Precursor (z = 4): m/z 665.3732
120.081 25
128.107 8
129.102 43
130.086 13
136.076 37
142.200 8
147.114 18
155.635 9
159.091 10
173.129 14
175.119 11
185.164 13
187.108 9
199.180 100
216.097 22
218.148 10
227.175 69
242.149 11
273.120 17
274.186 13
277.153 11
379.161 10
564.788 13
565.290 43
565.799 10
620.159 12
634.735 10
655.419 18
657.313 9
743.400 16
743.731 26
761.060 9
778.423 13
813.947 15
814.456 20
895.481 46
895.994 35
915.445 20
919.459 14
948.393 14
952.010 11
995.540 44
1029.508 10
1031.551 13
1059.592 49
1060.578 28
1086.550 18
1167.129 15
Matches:
1. LLVSQGASIYIENKEEKTPLQVAK | fairly confident
Modifications: none; Molecular formula: C119H200N30O38; Calculated mass: 2657.4640 Da; Intensity explained: 57%; Backbone bonds with an ion: 10 of 23; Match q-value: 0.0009
What each peak is: y1-H2O (129.102), y1-NH3 (130.086), Imm-Y (136.076), y1 (147.114), internal VS (187.108), a2 (199.180), internal SQ (216.097), y2 (218.148), b2 (227.175), internal LQ (242.149), internal SQG (273.120), y6 (655.419), y21^3 (778.423), y14^2 (813.947), b22^3 (814.456), y15^2 (895.481), b17^2 (952.010), y17^2 (995.540), y19^2 (1059.592), y21^2 (1167.129)

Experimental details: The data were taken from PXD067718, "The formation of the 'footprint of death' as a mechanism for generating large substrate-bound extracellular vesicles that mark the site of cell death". Origin (species): Homo sapiens. The study describes a substrate-bound membranous 'footprint of death' (FOOD) left by retracting apoptotic cells, which vesicularises into large extracellular vesicles. Label-free proteomics compared proteins in FOOD enriched in situ from A431 cells after apoptosis induction with proteins in apoptotic cells. Each sample was separated by gel electrophoresis into 10 bands analysed separately. The sample: strain: A431; treatment: BH3-mimetic cocktail (ABT-737 plus S63845); dose: 2.5 µM ABT-737, 0.5 µM S63845. Digested with trypsin. Mass spectrometer Orbitrap Eclipse, fragmentation HCD.